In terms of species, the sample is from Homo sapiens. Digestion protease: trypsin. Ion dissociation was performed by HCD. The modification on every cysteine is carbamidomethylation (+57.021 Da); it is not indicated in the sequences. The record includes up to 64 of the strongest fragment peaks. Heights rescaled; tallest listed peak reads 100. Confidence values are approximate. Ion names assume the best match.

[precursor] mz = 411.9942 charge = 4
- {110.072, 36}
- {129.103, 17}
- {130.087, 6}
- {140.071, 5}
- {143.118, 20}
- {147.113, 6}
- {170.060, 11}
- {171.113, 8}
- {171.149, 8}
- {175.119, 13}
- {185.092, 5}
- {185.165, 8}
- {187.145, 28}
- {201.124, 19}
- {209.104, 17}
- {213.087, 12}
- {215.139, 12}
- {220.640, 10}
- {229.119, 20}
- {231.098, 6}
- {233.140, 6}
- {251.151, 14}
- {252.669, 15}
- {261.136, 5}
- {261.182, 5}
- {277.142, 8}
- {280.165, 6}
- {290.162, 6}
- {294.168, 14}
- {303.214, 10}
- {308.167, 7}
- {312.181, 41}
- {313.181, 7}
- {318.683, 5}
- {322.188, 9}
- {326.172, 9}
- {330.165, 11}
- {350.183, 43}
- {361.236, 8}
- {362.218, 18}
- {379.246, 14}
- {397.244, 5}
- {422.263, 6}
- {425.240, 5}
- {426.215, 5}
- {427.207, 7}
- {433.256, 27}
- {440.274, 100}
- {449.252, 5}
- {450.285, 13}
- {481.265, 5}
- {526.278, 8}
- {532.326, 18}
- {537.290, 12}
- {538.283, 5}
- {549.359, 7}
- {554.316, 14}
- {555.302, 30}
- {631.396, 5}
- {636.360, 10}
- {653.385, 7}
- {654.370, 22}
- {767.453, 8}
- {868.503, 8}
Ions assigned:
y1	147.113
y2	303.214
y3	440.274
y3^2+	220.640
y4	555.302
y5	654.370
y6	767.453
y7	868.503
b3	379.246
b4	450.285
y1-18	129.103
y1-17	130.087
y3-18	422.263
y4-18	537.290
b3-18	361.236
b3-17	362.218
b4-17	433.256
b5-17	532.326
b6-17	631.396
int(AV-28)	143.118
int(AV)	171.113
int(TL-28)	187.145
int(VE-28)	201.124
int(HA)	209.104
int(ET-18)	213.087
int(TL)	215.139
int(VE)	229.119
int(ET)	231.098
int(LH)	251.151
int(HR)	294.168
int(LHA)	322.188
int(VET)	330.165
Imm-H	110.072
Leading candidate: KLHAVVETLVN(+0.98)HRK
Estimated confidence: near certain, 99%
Formula: C73H125N23O20; Calculated mass: 1643.9471 Da; Explained intensity: 66%; Backbone bonds with an ion: 9 of 13; Protein's organism: Homo sapiens